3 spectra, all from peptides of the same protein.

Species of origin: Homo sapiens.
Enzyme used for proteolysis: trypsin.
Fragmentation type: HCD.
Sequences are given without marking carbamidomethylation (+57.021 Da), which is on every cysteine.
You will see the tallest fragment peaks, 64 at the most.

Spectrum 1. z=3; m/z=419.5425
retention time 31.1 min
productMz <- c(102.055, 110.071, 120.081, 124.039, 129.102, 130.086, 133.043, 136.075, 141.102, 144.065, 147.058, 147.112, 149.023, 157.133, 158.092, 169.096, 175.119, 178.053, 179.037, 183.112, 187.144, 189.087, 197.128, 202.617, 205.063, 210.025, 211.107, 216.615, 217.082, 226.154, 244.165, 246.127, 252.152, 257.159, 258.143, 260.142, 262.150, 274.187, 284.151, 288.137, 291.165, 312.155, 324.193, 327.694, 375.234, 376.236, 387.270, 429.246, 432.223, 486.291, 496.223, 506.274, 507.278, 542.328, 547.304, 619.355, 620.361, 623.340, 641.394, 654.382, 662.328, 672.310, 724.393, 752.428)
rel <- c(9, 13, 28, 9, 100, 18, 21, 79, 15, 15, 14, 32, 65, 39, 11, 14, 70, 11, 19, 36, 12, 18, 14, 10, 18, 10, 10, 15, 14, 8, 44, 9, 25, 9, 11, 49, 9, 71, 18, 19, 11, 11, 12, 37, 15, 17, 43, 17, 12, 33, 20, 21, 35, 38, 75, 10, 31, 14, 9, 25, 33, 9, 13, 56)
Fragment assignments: {"y1+": 175.119, "y2+": 274.187, "y3+": 387.270, "y4+": 547.304, "y5+": 662.328, "b4+": 496.223, "y1-NH3+": 158.092, "y2-NH3+": 257.159, "b4-CH4SO+": 432.223, "imm(C(cam))": 133.043, "imm(Y)": 136.075}
Likeliest peptide: YKGM[Oxidation]VDCLVR
P(correct): 0.99

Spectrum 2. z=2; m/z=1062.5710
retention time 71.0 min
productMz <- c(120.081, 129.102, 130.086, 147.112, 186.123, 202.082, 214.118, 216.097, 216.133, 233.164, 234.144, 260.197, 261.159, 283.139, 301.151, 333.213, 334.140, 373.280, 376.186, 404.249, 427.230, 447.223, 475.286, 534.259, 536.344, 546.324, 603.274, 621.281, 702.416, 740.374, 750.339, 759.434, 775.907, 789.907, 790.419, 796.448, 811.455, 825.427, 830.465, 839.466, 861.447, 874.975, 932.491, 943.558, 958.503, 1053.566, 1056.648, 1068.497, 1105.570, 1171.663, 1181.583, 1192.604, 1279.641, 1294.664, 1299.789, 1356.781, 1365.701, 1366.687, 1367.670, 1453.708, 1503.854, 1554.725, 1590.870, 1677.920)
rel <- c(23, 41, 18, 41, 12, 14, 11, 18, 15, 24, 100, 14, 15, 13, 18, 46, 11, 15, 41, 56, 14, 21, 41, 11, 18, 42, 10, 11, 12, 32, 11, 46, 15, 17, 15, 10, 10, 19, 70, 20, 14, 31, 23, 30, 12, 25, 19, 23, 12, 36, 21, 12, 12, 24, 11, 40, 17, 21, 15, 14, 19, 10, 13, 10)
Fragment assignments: {"y1+": 147.112, "y2+": 234.144, "y3+": 333.213, "y4+": 404.249, "y5+": 475.286, "y6+": 546.324, "y8+": 702.416, "y9+": 759.434, "y10+": 830.465, "y11+": 943.558, "y12+": 1056.648, "y13+": 1171.663, "y15+": 1356.781, "y16+": 1503.854, "y17+": 1590.870, "y18+": 1677.920, "y18++": 839.466, "y19++": 874.975, "y20++": 932.491, "b2+": 261.159, "b3+": 376.186, "b4+": 447.223, "b5+": 534.259, "b6+": 621.281, "b10+": 1068.497, "b11+": 1181.583, "b12+": 1294.664, "b13+": 1365.701, "b15++": 740.374, "b16++": 789.907, "b17++": 825.427, "y1-H2O+": 129.102, "y1-NH3+": 130.086, "y2-H2O+": 216.133, "b6-H2O+": 603.274, "b7-H2O+": 750.339, "a2+": 233.164, "p-H2O++": 1053.566, "int(GK)": 186.123, "int(GGV)": 214.118, "int(GKD)": 301.151, "int(FDA)": 334.140, "imm(F)": 120.081}
Likeliest peptide: LFDASSFGKDLLAGGVAAAVSK
P(correct): 0.99

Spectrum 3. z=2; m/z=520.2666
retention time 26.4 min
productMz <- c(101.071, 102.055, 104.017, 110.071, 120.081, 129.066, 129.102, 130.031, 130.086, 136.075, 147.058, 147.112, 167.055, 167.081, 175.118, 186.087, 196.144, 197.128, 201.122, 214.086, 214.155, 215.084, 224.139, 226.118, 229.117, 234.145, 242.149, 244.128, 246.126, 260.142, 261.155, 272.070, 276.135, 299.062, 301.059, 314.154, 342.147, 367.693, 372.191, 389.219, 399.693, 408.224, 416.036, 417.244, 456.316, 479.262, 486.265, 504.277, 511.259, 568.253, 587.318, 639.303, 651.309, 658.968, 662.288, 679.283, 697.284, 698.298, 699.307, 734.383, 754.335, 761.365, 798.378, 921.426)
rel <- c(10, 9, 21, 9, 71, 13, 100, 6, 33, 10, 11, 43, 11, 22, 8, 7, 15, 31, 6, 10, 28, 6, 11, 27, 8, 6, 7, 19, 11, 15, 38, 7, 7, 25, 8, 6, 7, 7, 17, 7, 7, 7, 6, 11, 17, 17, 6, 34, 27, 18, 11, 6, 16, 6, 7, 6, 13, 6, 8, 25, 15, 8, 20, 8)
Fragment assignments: {"y1+": 147.112, "y2+": 261.155, "y4+": 417.244, "y5+": 504.277, "y6+": 651.309, "y7+": 798.378, "y7++": 399.693, "b2+": 242.149, "b3+": 389.219, "y1-H2O+": 129.102, "y1-NH3+": 130.086, "y2-NH3+": 244.128, "y5-H2O+": 486.265, "y7-CH4SO+": 734.383, "y7-CH4SO++": 367.693, "b2-H2O+": 224.139, "b3-NH3+": 372.191, "b6-H2O+": 662.288, "b7-H2O+": 761.365, "a1+": 101.071, "a2+": 214.155, "p-H2O++": 511.259, "imm(F)": 120.081}
Likeliest peptide: QLFM[Oxidation]SGVNK
P(correct): 0.99

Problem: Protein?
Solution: ADP/ATP translocase 4 (SLC25A31, Q9H0C2).

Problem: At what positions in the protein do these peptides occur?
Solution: LFDASSFGKDLLAGGVAAAVSK (14-35), YKGMVDCLVR (63-72), QLFMSGVNK (109-117).

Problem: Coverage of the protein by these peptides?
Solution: 41 of its 315 residues (13%).